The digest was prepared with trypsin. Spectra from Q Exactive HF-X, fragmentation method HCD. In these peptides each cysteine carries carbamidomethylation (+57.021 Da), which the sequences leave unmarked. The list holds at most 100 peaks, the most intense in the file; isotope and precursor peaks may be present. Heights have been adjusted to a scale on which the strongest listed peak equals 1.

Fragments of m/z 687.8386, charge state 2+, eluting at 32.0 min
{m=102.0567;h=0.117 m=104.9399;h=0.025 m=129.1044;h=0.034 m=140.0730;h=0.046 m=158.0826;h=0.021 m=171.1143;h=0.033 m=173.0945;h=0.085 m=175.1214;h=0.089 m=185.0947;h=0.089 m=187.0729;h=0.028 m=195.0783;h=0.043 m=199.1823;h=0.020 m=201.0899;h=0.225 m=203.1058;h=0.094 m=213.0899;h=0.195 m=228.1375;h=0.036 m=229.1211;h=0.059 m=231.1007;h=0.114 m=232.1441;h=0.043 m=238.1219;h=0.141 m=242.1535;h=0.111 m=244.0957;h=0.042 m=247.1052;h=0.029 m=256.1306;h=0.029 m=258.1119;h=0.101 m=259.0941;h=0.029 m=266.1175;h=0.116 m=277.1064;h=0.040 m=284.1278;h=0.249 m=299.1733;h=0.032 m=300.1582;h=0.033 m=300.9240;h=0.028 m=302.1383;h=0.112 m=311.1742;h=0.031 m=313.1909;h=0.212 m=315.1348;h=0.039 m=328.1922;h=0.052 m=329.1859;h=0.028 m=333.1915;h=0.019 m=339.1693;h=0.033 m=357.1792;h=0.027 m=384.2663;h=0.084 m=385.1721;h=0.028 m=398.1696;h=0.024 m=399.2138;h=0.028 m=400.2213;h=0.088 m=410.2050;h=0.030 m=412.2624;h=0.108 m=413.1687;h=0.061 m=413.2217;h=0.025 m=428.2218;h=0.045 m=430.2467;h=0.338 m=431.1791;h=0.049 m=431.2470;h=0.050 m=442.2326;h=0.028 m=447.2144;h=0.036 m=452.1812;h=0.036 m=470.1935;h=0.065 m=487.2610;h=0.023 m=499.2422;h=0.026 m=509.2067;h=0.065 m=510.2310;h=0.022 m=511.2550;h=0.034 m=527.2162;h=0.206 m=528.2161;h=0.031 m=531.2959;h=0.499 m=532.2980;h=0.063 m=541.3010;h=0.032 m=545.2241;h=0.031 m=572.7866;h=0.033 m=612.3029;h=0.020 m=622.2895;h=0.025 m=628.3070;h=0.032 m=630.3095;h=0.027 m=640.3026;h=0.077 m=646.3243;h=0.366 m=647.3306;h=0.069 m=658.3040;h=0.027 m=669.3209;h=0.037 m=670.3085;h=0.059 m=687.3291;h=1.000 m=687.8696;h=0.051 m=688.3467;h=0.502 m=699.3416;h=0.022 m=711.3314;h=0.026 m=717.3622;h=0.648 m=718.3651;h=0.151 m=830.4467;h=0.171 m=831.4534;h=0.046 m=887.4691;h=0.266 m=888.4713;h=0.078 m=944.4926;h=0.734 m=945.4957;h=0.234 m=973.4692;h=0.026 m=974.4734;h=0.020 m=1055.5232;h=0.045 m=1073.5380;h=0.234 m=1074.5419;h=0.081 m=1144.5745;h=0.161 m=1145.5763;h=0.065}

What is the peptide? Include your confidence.
  ETAEGGLADTPTGR, probability 99%

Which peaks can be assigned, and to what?
mz,ion
175.12,y1
232.14,y2
333.19,y3
430.25,y4
531.30,y5
646.32,y6
717.36,y7
830.45,y8
887.47,y9
944.49,y10
1073.54,y11
1144.57,y12
572.79,y12^2
231.10,b2
302.14,b3
431.18,b4
545.22,b6
413.22,y4-NH3
628.31,y6-H2O
1055.52,y11-H2O
213.09,b2-H2O
284.13,b3-H2O
413.17,b4-H2O
470.19,b5-H2O
527.22,b6-H2O
640.30,b7-H2O
102.06,a1
203.11,a2
171.11,int. GL
173.09,int. TA
187.07,int. EG
201.09,int. AE
228.14,int. GGL
238.12,int. PTG-H2O
242.15,int. GLA
244.10,int. EGG
256.13,int. PTG
258.11,int. AEG
299.17,int. GGLA
300.16,int. LAD
315.13,int. AEGG
357.18,int. EGGL
431.25,y4 13C
528.22,b6-H2O 13C
532.30,y5 13C
647.33,y6 13C
718.37,y7 13C
831.45,y8 13C
888.47,y9 13C
945.50,y10 13C
1074.54,y11 13C
1145.58,y12 13C

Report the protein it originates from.
L-serine dehydratase (sdaAA, A0A2R8A0M1, Carnobacterium divergens), residues 266 to 279; number of other genes with the same peptide: 1.

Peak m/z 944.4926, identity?
The signal at m/z 944.4926 is annotated y10: the last 10 residues (GGLADTPTGR), charge 1+.

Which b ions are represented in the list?
b2, b3, b4 and b6.

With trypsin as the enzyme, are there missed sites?
It has none.